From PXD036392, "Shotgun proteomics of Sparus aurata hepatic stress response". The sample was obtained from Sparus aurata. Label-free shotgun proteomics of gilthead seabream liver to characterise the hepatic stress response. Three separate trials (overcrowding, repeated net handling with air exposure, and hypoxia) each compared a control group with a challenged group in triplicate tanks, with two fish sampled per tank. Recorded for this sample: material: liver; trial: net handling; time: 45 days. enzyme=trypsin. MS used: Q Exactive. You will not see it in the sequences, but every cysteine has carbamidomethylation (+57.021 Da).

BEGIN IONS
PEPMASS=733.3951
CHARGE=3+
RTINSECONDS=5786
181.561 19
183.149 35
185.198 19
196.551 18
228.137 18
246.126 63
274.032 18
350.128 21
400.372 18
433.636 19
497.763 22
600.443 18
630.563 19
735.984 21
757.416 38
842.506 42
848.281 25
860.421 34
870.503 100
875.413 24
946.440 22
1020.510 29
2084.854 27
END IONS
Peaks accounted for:
- 757.416: b7
- 842.506: a8
- 870.503: b8
- 875.413: y8
- 946.440: y9
Proposed peptide: RILTESGLPITAAENLDDAAK 60%